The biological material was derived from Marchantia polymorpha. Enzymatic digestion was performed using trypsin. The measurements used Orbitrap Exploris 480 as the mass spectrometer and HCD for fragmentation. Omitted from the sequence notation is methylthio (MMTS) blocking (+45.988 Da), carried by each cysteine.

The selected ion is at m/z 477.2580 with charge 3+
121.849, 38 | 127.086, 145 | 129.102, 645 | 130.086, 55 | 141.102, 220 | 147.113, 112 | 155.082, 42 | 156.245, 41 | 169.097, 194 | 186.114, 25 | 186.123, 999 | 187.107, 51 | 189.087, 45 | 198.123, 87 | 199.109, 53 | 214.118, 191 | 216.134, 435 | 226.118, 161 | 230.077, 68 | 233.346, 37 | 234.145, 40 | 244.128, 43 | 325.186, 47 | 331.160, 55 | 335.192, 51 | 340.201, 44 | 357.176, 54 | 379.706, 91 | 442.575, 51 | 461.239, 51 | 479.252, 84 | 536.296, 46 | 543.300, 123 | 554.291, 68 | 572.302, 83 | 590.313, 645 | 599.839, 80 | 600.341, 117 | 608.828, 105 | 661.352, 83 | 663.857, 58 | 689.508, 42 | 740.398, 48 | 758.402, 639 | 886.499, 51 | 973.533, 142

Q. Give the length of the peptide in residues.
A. The peptide has 15 residues.

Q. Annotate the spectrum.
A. 147.113 is y1 +K, 234.145 is y2 +S, 335.192 is y3 +T, 590.313 is y6 +PGT, 661.352 is y7 +A, 758.402 is y8 +P, 379.706 is y8^2, 886.499 is y9 +K, 973.533 is y10 +S, 608.828 is y13^2 +GSV, 214.118 is b2 +NV, 129.102 is y1-18, 130.086 is y1-17, 216.134 is y2-18, 572.302 is y6-18, 740.398 is y8-18, 186.123 is a2, 127.086 is internal-PG-28, 141.102 is internal-PA-28, 155.082 is internal-PG, 169.097 is internal-PA, 187.107 is internal-SV, 189.087 is internal-TS, 226.118 is internal-APG, 244.128 is internal-VGS, 331.160 is internal-GSVS, 357.176 is internal-PGTT

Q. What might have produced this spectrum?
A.
- NVGSVSKPAPGTTSK (prob. 0.99)